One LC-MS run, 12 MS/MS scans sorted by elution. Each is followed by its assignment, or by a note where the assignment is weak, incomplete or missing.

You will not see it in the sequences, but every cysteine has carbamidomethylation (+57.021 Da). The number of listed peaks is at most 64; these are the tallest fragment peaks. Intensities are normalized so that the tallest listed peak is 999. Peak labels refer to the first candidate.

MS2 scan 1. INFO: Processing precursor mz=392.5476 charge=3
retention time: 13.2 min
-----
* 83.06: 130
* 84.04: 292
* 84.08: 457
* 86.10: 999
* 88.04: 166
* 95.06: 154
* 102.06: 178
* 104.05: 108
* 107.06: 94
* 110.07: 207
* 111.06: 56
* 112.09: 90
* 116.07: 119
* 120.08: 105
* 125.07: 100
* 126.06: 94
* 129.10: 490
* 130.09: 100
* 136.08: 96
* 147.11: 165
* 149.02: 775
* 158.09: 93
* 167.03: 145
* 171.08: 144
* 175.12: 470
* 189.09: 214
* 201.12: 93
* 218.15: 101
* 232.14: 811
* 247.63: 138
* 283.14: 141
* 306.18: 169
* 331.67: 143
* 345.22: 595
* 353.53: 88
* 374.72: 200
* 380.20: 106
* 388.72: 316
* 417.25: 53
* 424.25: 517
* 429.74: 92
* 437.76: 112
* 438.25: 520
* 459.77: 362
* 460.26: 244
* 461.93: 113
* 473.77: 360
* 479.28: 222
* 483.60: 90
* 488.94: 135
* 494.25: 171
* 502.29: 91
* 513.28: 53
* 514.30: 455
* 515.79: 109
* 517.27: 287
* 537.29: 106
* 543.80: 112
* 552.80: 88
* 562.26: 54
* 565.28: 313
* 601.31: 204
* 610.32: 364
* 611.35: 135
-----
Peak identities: immonium E-18 (84.04) | immonium L/I (86.10) | immonium E (102.06) | immonium H (110.07) | immonium R-17 (112.09) | y1-17 (158.09) | y1 (175.12) | b4^2 (247.63) | b5^2 (283.14) | y5^2 (306.18) | b6^2 (331.67) | y3 (417.25) | b4 (494.25) | y4 (514.30) | a5 (537.29) | b5 (565.28) | y5 (611.35)
Candidate: HRAEAPPLER - 0.99
Modifications: none
Elemental formula: C50H82N18O15
Mass error: +0.2 ppm
Intensity explained: 29%
Precursor neutral mass: 1174.621 Da
Stretches of unproven order: H1-E4, L8-E9

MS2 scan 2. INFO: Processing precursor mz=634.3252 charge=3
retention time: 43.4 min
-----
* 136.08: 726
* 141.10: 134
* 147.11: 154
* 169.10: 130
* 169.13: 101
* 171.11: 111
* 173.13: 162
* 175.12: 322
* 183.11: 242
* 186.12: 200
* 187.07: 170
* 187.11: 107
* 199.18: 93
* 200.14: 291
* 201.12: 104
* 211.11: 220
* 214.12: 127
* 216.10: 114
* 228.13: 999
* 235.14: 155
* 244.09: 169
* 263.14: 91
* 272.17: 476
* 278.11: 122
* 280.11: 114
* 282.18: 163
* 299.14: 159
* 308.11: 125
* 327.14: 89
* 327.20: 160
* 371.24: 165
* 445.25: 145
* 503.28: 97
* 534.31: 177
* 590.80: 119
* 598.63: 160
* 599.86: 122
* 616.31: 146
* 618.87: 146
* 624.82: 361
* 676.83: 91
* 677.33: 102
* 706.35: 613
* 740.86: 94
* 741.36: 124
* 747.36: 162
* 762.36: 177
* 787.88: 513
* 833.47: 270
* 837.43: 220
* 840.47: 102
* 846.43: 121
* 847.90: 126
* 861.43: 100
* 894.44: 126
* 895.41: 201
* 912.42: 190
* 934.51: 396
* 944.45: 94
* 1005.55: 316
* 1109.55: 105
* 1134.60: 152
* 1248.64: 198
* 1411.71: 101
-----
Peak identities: immonium Y (136.08) | y1 (175.12) | y3^2 (186.12) | a2 (200.14) | b2-17 (211.11) | internal-NV (214.12) | internal-NE-28 (216.10) | b2 (228.13) | internal-VY-28 (235.14) | internal-NE (244.09) | internal-VY (263.14) | y2 (272.17) | internal-YN (278.11) | internal-YY-28 (299.14) | internal-YY (327.14) | b3 (327.20) | y3 (371.24) | y9^2 (503.28) | y4 (534.31) | y11-17^2 (616.31) | y11^2 (624.82) | y12^2 (706.35) | y13^2 (787.88) | y7 (833.47) | y14^2 (837.43) | y15^2 (894.44) | y8 (934.51) | y9 (1005.55) | y10 (1134.60) | y11 (1248.64) | y12 (1411.71)
Candidate: INVYYNEATGNKYVPR - 0.99
Modifications: none
Elemental formula: C86H129N23O26
Mass error: +3.1 ppm
Intensity explained: 65%
Precursor neutral mass: 1899.954 Da
Stretches of unproven order: G10-K12

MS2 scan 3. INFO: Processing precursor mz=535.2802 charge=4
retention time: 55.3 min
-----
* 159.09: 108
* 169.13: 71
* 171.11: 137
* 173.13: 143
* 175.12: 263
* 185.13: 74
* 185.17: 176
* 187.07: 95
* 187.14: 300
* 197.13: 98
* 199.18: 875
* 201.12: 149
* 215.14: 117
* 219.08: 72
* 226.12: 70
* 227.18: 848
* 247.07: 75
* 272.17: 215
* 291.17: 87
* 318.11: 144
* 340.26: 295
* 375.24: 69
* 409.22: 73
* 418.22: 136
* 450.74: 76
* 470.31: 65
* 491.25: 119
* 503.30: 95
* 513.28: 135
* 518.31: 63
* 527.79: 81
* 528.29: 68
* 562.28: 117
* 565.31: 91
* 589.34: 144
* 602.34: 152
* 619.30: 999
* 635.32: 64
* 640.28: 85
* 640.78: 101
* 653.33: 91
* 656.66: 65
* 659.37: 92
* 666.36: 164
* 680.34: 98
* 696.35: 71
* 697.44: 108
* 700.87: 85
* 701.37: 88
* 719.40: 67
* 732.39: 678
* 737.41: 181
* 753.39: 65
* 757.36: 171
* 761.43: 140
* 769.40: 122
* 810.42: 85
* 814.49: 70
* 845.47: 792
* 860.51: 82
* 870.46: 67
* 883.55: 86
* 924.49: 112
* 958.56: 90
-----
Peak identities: b2 (171.11) | y1 (175.12) | y4-64 (470.31) | y12^3 (513.28) | y16^3 (656.66) | y17^3 (680.34) | y11^2 (700.87) | y11^2 isotope (701.37) | y12-64^2 (737.41) | y6 (761.43) | y12^2 (769.40) | y7 (924.49)
Candidate: VADMALHYANKYNIM[Oxidation]LVR - 0.90
Modifications: oxidation on M15
Elemental formula: C95H152N26O26S2
Mass error: +4.9 ppm
Intensity explained: 14%
Precursor neutral mass: 2137.092 Da
Stretches of unproven order: D3-L6, Y8-K11, N13-V17

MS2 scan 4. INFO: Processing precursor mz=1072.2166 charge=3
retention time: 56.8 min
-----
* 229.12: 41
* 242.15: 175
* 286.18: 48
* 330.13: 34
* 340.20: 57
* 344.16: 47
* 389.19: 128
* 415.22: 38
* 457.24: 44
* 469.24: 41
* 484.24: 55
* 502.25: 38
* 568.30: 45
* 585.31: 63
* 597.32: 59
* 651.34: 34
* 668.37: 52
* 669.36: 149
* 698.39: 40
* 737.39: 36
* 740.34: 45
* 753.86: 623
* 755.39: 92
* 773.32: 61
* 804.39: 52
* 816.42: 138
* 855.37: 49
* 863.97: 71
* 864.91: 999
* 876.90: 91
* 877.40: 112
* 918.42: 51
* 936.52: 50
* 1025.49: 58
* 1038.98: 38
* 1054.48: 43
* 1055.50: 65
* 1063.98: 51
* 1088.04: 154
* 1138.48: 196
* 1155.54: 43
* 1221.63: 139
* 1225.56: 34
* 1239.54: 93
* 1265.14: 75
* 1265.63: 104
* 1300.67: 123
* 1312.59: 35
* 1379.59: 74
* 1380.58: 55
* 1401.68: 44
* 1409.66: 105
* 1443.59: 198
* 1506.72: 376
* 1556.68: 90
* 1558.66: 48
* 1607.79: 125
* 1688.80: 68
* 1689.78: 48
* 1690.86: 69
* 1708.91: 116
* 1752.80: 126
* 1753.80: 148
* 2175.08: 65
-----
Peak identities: b3 (286.18) | internal-PNK (340.20) | b4 (415.22) | internal-PNKE (469.24) | b5-18 (484.24) | b5 (502.25) | b6-18 (597.32) | b7-18 (668.37) | internal-PNKEVT (669.36) | y14^2 (753.86) | b8-18 (755.39) | y15^2 (804.39) | y9 (1025.49) | y20^2 (1088.04) | y23^2 (1221.63) | y11 (1225.56) | y24^2 (1265.14) | y25^2 (1300.67) | y13 (1409.66) | y14 (1506.72) | y15 (1607.79) | y16-18 (1688.80) | y16-17 (1689.78) | b17 (1708.91) | y20 (2175.08)
Candidate: SVVESIASPAVPNKEVTPPSAENANSSTLYR - 0.90
Modifications: none
Elemental formula: C138H224N38O50
Mass error: +3.9 ppm
Intensity explained: 42%
Precursor neutral mass: 3213.628 Da
Stretches of unproven order: S1-V3, P9-V11, P12-V16, P19-S20, A21-E22, N23-R31

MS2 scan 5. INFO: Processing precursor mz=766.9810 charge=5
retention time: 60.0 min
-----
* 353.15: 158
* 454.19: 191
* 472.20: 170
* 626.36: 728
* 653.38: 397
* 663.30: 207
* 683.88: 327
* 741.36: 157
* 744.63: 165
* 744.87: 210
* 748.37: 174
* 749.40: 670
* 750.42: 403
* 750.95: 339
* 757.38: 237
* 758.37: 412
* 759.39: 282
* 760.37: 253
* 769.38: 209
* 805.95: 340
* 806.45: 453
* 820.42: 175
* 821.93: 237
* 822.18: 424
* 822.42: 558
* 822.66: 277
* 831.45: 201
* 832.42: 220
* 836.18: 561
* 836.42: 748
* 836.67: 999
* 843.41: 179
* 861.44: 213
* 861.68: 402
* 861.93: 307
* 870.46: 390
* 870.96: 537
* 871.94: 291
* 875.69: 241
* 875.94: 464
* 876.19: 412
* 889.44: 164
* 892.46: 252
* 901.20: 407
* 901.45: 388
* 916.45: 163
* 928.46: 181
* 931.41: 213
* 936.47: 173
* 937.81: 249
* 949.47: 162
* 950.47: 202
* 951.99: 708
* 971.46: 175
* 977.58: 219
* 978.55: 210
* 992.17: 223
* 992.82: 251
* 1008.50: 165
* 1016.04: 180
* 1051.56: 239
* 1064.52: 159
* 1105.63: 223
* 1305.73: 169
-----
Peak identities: b5-18 (472.20) | y12^2 (626.36) | y13^2 (683.88) | y14^2 (749.40) | y15^2 (805.95) | y15^2 isotope (806.45) | y16-18^2 (861.44) | y16-17^2 (861.93) | y16^2 (870.46) | y16^2 isotope (870.96) | y25^3 (937.81) | y17^2 (951.99) | y26^3 (992.17) | y18^2 (1016.04) | y19^2 (1051.56)
Candidate: ETTGTGPNVYHENDTIAKYEIMDGAPVRGESIPIR - 0.90
Modifications: none
Elemental formula: C165H260N46O57S
Mass error: +2.7 ppm
Intensity explained: 29%
Precursor neutral mass: 3829.869 Da
Stretches of unproven order: E1-V9, H11-I16, G24-R35

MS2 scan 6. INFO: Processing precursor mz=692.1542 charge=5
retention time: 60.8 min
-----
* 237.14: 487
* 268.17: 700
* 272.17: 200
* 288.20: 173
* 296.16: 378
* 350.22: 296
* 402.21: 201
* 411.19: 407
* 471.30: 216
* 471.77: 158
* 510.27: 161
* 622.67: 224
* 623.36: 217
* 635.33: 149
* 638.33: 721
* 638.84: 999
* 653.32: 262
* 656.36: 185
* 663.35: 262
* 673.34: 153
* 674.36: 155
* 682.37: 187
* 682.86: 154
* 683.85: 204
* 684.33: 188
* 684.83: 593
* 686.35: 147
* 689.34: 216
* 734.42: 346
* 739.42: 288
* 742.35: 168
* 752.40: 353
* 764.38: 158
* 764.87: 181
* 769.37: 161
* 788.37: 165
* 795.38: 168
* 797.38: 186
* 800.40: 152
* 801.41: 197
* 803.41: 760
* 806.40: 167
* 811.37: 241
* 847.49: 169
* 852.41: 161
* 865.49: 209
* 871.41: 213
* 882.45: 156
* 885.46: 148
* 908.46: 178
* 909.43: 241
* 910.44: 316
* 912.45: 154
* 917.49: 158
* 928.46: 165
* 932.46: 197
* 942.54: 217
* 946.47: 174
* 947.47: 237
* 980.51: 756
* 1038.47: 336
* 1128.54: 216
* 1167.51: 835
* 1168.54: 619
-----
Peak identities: b2 (237.14) | b3 (350.22) | y4 (471.30) | y12^2 (684.83) | b7 (734.42) | b8 (847.49) | y23^3 (908.46) | y8-18 (928.46) | y8 (946.47)
Candidate: VHLVGIDIFTGKKYEDICPSTHNM[Oxidation]DVPNIK - 0.60
Precursor neutral mass: 3455.735 Da

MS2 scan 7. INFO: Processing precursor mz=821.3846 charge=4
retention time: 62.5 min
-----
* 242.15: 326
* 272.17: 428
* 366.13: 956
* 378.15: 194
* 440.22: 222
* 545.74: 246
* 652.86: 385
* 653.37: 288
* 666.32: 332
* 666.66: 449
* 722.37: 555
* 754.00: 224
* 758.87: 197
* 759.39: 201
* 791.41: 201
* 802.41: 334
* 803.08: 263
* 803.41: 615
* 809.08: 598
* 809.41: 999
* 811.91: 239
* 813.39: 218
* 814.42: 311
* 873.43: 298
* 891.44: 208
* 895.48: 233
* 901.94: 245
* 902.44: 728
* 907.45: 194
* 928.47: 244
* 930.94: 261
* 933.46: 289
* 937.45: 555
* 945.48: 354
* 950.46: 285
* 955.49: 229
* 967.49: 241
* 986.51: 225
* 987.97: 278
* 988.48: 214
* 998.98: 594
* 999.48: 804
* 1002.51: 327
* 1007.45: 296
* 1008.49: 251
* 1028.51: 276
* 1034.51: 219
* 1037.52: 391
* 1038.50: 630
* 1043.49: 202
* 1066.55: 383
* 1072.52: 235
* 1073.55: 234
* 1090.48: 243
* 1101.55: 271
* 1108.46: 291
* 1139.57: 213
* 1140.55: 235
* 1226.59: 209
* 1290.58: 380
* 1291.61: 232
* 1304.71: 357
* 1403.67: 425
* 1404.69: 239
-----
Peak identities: b3 (378.15) | b10-18^2 (545.74) | y13^2 (758.87) | y14^2 (809.41) | y16^2 (873.43) | y8-18 (907.45) | y17^2 (930.94) | y18^2 (987.97) | y19^2 (1038.50) | y9 (1072.52) | b10 (1108.46) | y11-64 (1226.59) | y11 (1290.58) | y12 (1403.67)
Candidate: M[Oxidation]MVDKDGDVTVTNDGATILSMM[Oxidation]DVDHQIAK - 0.55; alternatively MM[Oxidation]VDKDGDVTVTNDGATILSMM[Oxidation]DVDHQIAK - 0.25; alternatively M[Oxidation]MVDKDGDVTVTNDGATILSM[Oxidation]MDVDHQIAK - 0.05
Precursor neutral mass: 3281.509 Da

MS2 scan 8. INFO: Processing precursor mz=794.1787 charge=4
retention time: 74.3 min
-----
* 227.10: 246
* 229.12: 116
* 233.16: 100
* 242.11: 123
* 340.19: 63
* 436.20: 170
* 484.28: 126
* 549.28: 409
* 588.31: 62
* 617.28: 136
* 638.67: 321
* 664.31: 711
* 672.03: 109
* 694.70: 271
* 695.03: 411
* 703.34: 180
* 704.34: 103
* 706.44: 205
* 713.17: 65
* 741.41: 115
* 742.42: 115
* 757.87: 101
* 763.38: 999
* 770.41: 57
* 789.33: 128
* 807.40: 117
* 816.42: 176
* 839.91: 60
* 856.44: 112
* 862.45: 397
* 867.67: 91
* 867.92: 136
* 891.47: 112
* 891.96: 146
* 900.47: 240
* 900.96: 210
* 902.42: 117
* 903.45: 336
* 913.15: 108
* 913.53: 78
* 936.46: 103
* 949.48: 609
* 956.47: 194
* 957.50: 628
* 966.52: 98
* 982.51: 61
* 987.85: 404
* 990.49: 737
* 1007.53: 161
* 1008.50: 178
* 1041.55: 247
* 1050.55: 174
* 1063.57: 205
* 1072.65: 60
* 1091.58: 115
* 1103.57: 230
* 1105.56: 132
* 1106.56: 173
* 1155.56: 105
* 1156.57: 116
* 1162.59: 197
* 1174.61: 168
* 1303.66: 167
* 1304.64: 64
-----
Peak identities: internal-IPE (340.19) | y3 (436.20) | y4 (549.28) | y5 (664.31) | y6 (763.38) | y7 (862.45) | y8 (949.48) | y27^3 (987.85) | y20^2 (1105.56) | y10 (1162.59)
Candidate: VIPELNGKLTGM[Oxidation]AFRVPTANVSVVDLTCR - 0.90
Modifications: oxidation on M12
Elemental formula: C138H233N39O42S2
Mass error: +3.8 ppm
Intensity explained: 31%
Precursor neutral mass: 3172.686 Da
Stretches of unproven order: V1-I2, P3-L9, T10-A19, N20-V21, T27-R29

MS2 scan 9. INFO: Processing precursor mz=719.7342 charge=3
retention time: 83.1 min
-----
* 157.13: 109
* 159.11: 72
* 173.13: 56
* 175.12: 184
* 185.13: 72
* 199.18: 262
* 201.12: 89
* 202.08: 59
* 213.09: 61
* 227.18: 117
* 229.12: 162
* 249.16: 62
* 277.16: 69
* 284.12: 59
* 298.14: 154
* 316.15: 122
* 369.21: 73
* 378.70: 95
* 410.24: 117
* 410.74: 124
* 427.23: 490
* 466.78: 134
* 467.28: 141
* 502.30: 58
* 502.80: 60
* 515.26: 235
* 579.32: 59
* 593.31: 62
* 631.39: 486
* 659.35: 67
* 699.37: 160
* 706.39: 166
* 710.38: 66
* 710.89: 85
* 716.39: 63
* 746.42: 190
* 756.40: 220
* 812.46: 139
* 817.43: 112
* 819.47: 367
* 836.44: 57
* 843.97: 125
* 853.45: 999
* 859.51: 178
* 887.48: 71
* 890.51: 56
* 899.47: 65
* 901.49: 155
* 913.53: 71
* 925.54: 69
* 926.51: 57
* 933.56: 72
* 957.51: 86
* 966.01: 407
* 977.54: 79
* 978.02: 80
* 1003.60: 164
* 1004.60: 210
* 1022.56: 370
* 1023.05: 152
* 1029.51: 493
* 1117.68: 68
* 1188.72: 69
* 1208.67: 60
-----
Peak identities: y1 (175.12) | a2 (199.18) | b2 (227.18) | y14^2 (843.97) | y7 (887.48) | y15^2 (901.49) | y16^2 (966.01)
Candidate: LLEDSVSRLEKEIEVLER - 0.90
Modifications: none
Elemental formula: C93H161N25O33
Mass error: +5.5 ppm
Intensity explained: 14%
Precursor neutral mass: 2156.181 Da
Stretches of unproven order: S5-K11, E12-E17
Looks chimeric with: ALPPAQAGALLLALPPASPSAAR (3+), giving b2 (185.13) | y7 (659.35) | b8 (706.39) | y8 (756.40) | y9 (853.45) | b10 (890.51) | b11 (1003.60)

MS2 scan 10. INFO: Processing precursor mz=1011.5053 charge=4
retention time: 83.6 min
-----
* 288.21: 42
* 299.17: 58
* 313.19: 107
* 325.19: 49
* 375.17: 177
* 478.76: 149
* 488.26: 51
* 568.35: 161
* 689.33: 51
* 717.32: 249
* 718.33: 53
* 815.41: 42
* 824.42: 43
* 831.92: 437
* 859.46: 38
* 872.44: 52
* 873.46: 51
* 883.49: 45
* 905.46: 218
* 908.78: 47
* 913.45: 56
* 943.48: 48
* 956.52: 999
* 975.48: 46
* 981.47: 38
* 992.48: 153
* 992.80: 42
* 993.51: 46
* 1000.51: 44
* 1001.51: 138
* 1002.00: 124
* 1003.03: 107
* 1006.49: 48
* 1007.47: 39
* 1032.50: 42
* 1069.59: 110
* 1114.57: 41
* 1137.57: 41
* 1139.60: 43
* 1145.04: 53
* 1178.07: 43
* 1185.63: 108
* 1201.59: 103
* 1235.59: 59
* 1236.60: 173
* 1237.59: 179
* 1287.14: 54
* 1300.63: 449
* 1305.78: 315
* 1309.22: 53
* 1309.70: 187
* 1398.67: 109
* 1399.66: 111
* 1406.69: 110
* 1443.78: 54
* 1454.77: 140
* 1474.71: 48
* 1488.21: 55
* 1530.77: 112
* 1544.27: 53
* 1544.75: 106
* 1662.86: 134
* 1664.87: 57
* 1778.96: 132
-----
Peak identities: y2 (288.21) | internal-IAQ (313.19) | y8^2 (478.76) | internal-PNYI (488.26) | y7 (859.46) | y8 (956.52) | y9 (1069.59) | b11 (1235.59) | b21^2 (1236.60) | b22^2 (1300.63) | y12 (1443.78) | b26^2 (1544.27)
Candidate: SREYQLNDSAAYYLNDLDRIAQPNYIPTQQDVLR - 0.60
Precursor neutral mass: 4041.992 Da

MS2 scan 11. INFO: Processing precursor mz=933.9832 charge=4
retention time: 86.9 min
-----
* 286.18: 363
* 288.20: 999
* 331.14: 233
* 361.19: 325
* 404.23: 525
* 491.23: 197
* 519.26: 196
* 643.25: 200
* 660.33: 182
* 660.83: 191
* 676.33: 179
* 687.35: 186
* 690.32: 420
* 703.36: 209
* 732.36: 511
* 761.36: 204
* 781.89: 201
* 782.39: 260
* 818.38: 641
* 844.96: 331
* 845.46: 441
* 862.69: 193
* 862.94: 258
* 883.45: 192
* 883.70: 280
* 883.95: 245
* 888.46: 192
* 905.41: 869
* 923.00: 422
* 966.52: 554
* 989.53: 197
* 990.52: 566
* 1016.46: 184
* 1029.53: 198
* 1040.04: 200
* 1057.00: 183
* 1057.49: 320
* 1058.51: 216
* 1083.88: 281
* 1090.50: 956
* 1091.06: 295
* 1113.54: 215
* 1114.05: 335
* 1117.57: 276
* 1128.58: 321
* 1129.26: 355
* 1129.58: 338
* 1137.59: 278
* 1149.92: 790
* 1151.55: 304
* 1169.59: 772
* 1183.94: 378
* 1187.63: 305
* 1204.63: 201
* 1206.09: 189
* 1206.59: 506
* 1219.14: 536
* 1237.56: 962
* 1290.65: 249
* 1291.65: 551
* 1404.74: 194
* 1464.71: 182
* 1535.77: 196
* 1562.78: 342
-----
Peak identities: b3 (286.18) | y2 (288.20) | y15^2 (844.96) | y15^2 isotope (845.46) | y32^4 (862.69) | y32^4 isotope (862.94) | y17^2 (923.00) | y18^2 (966.52) | y29^3 (1029.53) | y19^2 (1040.04) | y30^3 (1083.88) | y31^3 (1117.57) | y22-64^2 (1137.59) | y32^3 (1149.92) | y22^2 (1169.59) | y23^2 (1219.14) | b15-18 (1535.77)
Candidate: LATPTYGDLNHLVSATM[Oxidation]SGVTTSLRFPGQLNADLR - 0.90
Modifications: oxidation on M17
Elemental formula: C162H262N46O53S
Mass error: +2.6 ppm
Intensity explained: 31%
Precursor neutral mass: 3731.904 Da
Stretches of unproven order: L1-T3, G7-L12, S14-T16, G19-V20, T21-D33, L34-R35

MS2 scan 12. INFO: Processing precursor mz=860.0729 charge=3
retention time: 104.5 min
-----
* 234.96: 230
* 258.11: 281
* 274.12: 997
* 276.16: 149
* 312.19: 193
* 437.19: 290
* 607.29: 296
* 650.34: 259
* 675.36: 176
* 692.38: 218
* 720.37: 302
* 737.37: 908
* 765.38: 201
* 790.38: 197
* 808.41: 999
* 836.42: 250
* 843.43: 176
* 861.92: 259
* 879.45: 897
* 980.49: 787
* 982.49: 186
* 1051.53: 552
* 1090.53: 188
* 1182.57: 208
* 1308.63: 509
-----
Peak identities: internal-EQ (258.11) | b2 (274.12) | y2 (276.16) | b3 (437.19) | b5 (607.29) | y6 (650.34) | a6 (692.38) | b6 (720.37) | y7 (737.37) | y8 (808.41)
Candidate: LCYVALDFEQEMATVASSSSLEK - 0.90
Modifications: only the fixed ones
Elemental formula: C111H176N26O40S2
Mass error: -0.4 ppm
Intensity explained: 48%
Precursor neutral mass: 2577.197 Da
Stretches of unproven order: L1-C2, V4-A5, D7-V15, S18-L21, E22-K23

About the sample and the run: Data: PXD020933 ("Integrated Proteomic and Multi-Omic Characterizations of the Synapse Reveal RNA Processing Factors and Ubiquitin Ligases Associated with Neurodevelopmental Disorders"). Species in the dataset: Homo sapiens and Mus musculus. PSD fractionation (sucrose/Triton/deoxycholate) or antibody immunoprecipitation from cortex lysate; SDS-PAGE, gel slices trypsin-digested, peptides extracted, stage-tip desalting; nanoLC (EASY-nLC1200) on Q Exactive Plus Orbitrap. Recorded for this sample: strain: hiPSC-derived induced neurons; material: induced neurons; time: 3 weeks; extract: postsynaptic density fraction. enzyme=trypsin. These are HCD spectra.